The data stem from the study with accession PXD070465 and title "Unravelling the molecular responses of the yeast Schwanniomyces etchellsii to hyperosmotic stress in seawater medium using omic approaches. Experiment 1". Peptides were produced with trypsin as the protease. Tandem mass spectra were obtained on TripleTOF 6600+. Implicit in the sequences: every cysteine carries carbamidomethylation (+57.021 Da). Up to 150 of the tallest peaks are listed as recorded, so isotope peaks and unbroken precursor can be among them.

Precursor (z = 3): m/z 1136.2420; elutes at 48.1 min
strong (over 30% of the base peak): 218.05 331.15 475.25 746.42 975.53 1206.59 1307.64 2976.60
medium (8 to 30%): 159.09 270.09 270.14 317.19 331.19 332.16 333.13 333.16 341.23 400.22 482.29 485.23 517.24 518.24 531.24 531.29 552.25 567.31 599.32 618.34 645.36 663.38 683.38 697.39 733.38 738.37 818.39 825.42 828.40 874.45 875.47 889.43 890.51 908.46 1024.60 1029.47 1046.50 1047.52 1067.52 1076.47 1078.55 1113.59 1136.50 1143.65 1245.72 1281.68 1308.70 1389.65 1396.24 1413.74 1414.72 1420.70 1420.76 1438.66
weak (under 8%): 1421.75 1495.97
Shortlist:
* SMIWNSDLVETLELQNLLTCATQTAVSAAAR (strong)
Mods: only the fixed ones | Elemental formula: C145H240N40O50S2 | Theoretical neutral mass: 3405.6908 Da | Explained intensity: 36% | Bond coverage: 12 of 30 | Neutral mass: 3405.704 Da | Order taken from the database: S1-I3, N5-V9, E10-L12, E13-L17, C20-A21, T22-Q23, A25-V26, S27-A28, A29-R31
Explained peaks:
159.09	Imm-W
317.19	y3
332.16	b3
333.16	b3 M+1
475.25	y5
518.24	b4
645.36	y7
746.42	y8
975.53	y10
1029.47	b9-NH3
1046.50	b9
1206.59	y12
1307.64	y13
1389.65	b12
1420.70	y14